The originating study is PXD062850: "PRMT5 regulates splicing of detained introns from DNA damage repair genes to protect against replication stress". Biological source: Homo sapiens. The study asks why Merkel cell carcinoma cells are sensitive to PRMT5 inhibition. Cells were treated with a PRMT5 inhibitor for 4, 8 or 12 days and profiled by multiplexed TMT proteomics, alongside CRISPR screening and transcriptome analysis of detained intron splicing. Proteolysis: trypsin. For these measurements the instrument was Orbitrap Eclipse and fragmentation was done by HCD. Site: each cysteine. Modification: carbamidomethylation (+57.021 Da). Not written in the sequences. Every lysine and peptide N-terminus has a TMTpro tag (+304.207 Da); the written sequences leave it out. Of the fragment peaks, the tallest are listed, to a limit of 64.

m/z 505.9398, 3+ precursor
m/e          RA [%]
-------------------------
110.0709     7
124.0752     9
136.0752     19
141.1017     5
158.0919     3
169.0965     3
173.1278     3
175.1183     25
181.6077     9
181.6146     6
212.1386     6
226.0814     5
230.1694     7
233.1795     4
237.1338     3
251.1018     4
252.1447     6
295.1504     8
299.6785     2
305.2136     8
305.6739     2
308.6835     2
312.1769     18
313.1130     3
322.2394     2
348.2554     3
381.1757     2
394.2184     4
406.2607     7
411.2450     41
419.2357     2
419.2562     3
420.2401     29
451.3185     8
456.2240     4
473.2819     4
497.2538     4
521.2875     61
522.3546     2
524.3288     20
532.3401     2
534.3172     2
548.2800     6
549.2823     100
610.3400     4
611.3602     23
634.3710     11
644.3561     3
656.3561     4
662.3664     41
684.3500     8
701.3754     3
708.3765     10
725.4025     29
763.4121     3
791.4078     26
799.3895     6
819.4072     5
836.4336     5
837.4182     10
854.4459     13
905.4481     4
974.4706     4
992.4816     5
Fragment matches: 175.1183 = y1 +R; 312.1769 = y2 +H; 411.2450 = y3 +V; 524.3288 = y4 +I; 611.3602 = y5 +S; 725.4025 = y6 +N; 854.4459 = y7 +E; 420.2401 = b1 +D; 549.2823 = b2 +E; 662.3664 = b3 +I; 791.4078 = b4 +E; 905.4481 = b5 +N; 992.4816 = b6 +S; 158.0919 = y1-NH3; 295.1504 = y2-NH3; 394.2184 = y3-NH3; 708.3765 = y6-NH3; 836.4336 = y7-H2O; 837.4182 = y7-NH3; 644.3561 = b3-H2O; 974.4706 = b6-H2O; 521.2875 = a2; 634.3710 = a3; 763.4121 = a4; 237.1338 = int VH; 110.0709 = H immonium; 305.2136 = tag ion
Peptide matches:
* DEIENSIVHR, probability 0.99
Chemical formula: C58[13C]7H107N17[15N]2O22
Calculated monoisotopic mass: 1514.8014 Da
Explained intensity: 74%
Bonds covered: 9 of 9
Source protein: U3 small nucleolar RNA-associated protein 6 homolog (UTP6, Q9NYH9)
Location: 82-91
Measured neutral mass: 1514.798 Da
Order not fixed by the main ion series: none